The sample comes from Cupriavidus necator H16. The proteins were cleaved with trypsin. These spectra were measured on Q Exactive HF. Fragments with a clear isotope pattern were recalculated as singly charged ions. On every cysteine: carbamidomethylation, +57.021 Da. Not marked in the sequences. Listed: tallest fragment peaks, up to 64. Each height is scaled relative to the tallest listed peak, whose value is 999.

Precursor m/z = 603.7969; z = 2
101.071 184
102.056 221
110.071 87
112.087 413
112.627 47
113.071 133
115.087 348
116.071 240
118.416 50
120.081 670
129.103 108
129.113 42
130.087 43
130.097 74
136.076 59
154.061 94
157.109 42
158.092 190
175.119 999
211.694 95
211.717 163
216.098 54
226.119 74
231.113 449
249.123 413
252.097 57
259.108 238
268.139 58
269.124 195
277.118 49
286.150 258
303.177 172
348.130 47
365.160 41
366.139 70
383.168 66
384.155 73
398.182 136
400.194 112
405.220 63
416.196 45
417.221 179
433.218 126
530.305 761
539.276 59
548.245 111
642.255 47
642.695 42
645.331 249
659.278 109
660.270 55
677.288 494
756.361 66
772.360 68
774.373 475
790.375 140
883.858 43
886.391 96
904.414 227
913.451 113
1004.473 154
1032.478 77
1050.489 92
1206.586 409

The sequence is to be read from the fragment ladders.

The precursor's neutral mass is 1205.579 Da, given m/z 603.7969 and charge 2+.

y ions read from the C-terminal end; the starting point is water plus a proton (19.018):
y1 175.119: +156.101 = R
y2 303.177: +128.058 = Q
y3 417.221: +114.044 = N
y4 530.305: +113.084 = L/I
y5 645.331: +115.026 = D
y6 774.373: +129.042 = E
Intact peptide (MH+) less the final y ion: 432.21 = an unresolved gap

With a proton (1.007) as the starting point, the b ladder from the N-terminus reads:
b2 277.118: +276.111 = a gap that could be E + F
b3 433.218: +156.100 = R
b5 677.288: +244.070 = a gap that could be D + E, or M(+15.99) + P
b6 790.375: +113.087 = L/I
b7 904.414: +114.039 = N
b8 1032.478: +128.064 = Q
What is left from the last b ion to MH+ less water: 156.10 = R

What the steps support is [276.111]REDLNQR; they leave the rest open. Each L may be isoleucine.

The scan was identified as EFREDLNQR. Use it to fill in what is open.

276.111: EF, 276.111 by calculation
Calculated mass 1205.579 Da; observed 1205.579 Da.

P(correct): 99%
Assignments:
175.119: y1
303.177: y2
417.221: y3
530.305: y4
645.331: y5
774.373: y6
539.276: y8^2
277.118: b2
433.218: b3
677.288: b5
790.375: b6
904.414: b7
1032.478: b8
157.109: y1-18
158.092: y1-17
286.150: y2-17
400.194: y3-17
756.361: y6-18
913.451: y7-17
259.108: b2-18
416.196: b3-17
659.278: b5-18
660.270: b5-17
772.360: b6-18
102.056: a1
249.123: a2
405.220: a3
1004.473: a8
1206.586: parent
548.245: int(FRED)
101.071: immonium Q
112.087: immonium R-17
120.081: immonium F
129.113: immonium R